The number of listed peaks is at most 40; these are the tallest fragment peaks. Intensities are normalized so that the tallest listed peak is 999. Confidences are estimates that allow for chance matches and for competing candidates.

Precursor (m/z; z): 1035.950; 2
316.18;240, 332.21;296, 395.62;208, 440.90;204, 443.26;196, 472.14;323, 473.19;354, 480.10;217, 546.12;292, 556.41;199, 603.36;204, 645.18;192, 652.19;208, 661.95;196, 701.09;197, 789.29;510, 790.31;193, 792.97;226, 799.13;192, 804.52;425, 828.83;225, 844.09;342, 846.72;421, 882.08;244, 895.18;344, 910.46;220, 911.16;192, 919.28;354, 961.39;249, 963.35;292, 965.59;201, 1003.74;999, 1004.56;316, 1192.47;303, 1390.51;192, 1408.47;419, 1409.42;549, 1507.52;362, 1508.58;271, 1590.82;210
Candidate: MTTETVSEDDNFGTAHSTK (prob. 0.90)
Modifications: none
Calculated mass: 2069.8848 Da
Explained intensity: 36%
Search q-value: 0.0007
Neutral mass: 2069.885 Da
Residues whose order the peaks leave open: M1-E4, S7-E8, D9-F12, G13-A15, H16-K19
Marked peaks:
- 316.18: b3-H2O
- 472.14: y4
- 546.12: b5-H2O
- 645.18: b6-H2O
- 652.19: y12-H2O^2+
- 701.09: y7
- 804.52: y15^2+
- 961.39: y18-H2O^2+
- 1192.47: y11
- 1390.51: y13-H2O
- 1408.47: y13
- 1409.42: b13-H2O
- 1507.52: y14
- 1508.58: y14 isotope

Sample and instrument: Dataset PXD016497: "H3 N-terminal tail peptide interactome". The sample originates from Xenopus laevis. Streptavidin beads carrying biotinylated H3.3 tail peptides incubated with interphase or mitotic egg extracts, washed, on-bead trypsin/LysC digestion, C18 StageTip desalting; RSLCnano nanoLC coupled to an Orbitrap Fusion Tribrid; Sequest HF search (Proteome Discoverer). Sample conditions: material: egg extract; extract: biotinylated H3.3 N-terminal tail peptide pull-down, streptavidin beads. Protease used: trypsin. Fragmentation | HCD. The fragment scans are low resolution (about ±0.5 m/z).